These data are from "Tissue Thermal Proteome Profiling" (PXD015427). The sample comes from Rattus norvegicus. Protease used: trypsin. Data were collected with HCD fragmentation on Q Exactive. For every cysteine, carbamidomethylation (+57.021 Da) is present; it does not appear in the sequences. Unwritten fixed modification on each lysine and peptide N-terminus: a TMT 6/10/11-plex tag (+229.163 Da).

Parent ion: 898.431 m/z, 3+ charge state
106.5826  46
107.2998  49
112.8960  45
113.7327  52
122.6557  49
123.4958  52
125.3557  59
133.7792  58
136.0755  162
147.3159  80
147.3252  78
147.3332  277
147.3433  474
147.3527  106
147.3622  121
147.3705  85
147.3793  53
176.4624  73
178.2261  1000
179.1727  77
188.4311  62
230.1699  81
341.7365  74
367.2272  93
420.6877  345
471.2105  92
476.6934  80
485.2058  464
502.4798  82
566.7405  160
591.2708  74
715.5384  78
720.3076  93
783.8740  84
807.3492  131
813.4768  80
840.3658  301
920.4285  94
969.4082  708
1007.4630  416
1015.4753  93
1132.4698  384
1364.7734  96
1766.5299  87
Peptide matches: {"HEDNDEYLLNTLSLSEGETER": "probable"}
Intensity explained: 50%; Backbone bonds with an ion: 9 of 20; Protein's organism: Rattus norvegicus; Order not fixed by the main ion series: E2-D5, L8-L12, G17-R21
Matched peaks:
591.2708	y5
720.3076	y6
807.3492	y7
920.4285	y8
1007.4630	y9
367.2272	b1
840.3658	b5
420.6877	b5(2+)
969.4082	b6
485.2058	b6(2+)
1132.4698	b7
566.7405	b7(2+)
476.6934	b6-NH3(2+)
136.0755	Imm-Y
230.1699	tag ion